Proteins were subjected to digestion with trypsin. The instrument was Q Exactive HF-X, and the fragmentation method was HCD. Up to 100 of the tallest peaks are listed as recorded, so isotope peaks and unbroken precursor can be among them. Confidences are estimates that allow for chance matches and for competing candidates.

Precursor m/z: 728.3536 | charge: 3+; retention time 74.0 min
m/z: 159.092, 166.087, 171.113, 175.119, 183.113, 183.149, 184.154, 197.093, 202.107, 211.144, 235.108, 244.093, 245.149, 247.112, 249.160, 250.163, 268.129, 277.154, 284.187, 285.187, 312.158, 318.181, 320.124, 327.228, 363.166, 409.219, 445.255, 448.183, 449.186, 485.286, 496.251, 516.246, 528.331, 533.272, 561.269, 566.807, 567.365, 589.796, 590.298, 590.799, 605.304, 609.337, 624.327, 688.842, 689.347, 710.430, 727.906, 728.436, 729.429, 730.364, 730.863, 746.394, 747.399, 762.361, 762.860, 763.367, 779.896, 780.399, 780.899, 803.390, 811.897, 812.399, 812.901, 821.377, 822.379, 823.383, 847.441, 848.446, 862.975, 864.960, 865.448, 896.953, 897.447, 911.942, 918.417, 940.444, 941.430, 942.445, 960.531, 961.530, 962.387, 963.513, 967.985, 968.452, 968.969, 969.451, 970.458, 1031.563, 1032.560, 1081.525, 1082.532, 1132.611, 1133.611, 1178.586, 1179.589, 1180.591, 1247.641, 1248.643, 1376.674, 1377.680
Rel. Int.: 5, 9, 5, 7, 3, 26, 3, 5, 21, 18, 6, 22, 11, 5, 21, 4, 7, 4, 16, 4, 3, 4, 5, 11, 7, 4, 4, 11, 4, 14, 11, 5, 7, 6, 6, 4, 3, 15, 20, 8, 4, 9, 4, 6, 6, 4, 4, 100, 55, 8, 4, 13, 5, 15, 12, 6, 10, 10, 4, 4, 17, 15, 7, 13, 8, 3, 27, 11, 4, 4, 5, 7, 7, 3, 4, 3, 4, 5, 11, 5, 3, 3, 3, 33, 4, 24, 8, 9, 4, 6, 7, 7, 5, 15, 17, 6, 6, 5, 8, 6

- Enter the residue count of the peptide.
  20 residues in total.

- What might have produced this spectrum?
  1) AGDFGIVM[Oxidation]EDTAITHLSFSR, confident

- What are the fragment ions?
  175.12 y(1), 409.22 y(3), 496.25 y(4), 609.34 y(5), 746.39 y(6), 847.44 y(7), 960.53 y(8), 1031.56 y(9), 1132.61 y(10), 566.81 y(10)^2+, 1247.64 y(11), 624.33 y(11)^2+, 1376.67 y(12), 688.84 y(12)^2+, 762.36 y(13)^2+, 811.90 y(14)^2+, 896.95 y(16)^2+, 244.09 b(3), 448.18 b(5), 561.27 b(6), 730.36 y(13)-CH4SO^2+, 779.90 y(14)-CH4SO^2+, 803.39 y(14)-NH3^2+, 533.27 a(6), 318.18 int. FGI, 320.12 int. GDF, 449.19 b(5) 13C, 689.35 y(12)^2+ 13C, 730.86 y(13)-CH4SO^2+ 13C, 747.40 y(6) 13C, 762.86 y(13)^2+ 13C, 763.37 y(13)^2+ 13C2, 780.40 y(14)-CH4SO^2+ 13C, 780.90 y(14)-CH4SO^2+ 13C2, 812.40 y(14)^2+ 13C, 812.90 y(14)^2+ 13C2, 848.45 y(7) 13C, 897.45 y(16)^2+ 13C, 961.53 y(8) 13C, 1032.56 y(9) 13C, 1133.61 y(10) 13C, 1248.64 y(11) 13C, 1377.68 y(12) 13C
Probable second peptide in the scan: YIPLFSENASWK (2+, m/z 727.87): 277.15 b(2), 605.30 y(5), 821.38 y(7), 968.45 y(8), 1081.53 y(9), 1178.59 y(10)